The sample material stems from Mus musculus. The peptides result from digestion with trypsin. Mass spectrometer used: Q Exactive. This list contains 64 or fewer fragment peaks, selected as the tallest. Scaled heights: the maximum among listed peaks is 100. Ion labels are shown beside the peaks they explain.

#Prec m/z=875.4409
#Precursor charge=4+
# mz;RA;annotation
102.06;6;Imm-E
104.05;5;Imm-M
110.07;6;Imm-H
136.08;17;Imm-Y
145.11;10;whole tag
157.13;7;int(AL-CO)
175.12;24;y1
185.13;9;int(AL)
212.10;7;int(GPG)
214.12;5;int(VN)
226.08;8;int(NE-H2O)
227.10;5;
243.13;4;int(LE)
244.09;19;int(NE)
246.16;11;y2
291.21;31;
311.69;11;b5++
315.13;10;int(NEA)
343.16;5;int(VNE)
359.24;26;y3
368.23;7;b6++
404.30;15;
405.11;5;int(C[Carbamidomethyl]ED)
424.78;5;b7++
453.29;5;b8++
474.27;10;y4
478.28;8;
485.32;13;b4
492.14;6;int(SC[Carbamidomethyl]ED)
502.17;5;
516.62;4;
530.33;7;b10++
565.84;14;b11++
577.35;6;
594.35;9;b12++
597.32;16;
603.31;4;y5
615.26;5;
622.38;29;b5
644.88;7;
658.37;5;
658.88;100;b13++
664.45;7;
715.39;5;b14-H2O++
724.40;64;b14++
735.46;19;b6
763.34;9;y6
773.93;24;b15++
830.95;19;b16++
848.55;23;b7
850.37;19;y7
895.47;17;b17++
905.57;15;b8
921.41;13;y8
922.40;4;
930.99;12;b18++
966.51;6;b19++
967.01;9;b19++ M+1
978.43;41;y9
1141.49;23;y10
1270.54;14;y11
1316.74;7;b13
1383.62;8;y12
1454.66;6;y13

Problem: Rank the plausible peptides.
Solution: [iTRAQ4plex]-VLGAHILGPGAGEMVNEAALALEYGASC[Carbamidomethyl]EDIAR
Est. probability: 99%

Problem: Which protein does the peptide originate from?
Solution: Dihydrolipoyl dehydrogenase, mitochondrial (Dld, O08749), residues 450 to 482.